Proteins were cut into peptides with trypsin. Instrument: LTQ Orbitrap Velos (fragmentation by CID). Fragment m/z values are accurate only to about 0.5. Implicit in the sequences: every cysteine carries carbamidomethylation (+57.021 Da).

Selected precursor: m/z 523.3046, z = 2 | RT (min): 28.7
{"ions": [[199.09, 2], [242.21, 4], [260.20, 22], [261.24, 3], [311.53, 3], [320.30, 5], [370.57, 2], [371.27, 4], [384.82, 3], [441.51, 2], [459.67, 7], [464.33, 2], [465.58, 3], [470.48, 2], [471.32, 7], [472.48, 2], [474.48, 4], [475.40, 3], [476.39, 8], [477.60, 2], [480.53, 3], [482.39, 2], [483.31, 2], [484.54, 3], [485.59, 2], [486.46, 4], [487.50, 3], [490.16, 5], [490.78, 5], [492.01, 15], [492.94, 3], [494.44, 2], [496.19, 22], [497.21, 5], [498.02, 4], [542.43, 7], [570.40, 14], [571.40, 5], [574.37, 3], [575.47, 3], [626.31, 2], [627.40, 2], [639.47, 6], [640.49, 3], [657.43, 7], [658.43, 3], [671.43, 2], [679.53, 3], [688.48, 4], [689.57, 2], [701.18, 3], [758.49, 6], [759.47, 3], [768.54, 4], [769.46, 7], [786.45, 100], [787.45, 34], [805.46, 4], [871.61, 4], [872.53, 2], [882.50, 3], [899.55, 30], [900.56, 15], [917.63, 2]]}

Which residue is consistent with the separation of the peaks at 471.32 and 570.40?
A gap of 99.08 fits valine (V), residue mass 99.07.

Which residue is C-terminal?
Lysine, symbol K.

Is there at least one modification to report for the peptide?
No modifications to list.

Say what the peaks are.
- 260.20: y2 +IK
- 476.39: y4 +SE
- 471.32: b4
- 570.40: b5 +V
- 657.43: b6 +S
- 786.45: b7 +E
- 899.55: b8 +I
- 371.27: y3-H2O
- 671.43: y6-H2O
- 639.47: b6-H2O
- 768.54: b7-H2O
- 769.46: b7-NH3
- 882.50: b8-NH3
- 542.43: a5
- 472.48: b4 13C
- 571.40: b5 13C
- 658.43: b6 13C
- 787.45: b7 13C
- 900.56: b8 13C

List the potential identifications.
1. RISNVSEIK 0.99

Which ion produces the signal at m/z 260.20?
The signal at m/z 260.20 corresponds to y2, namely the last 2 residues (IK), charge 1+.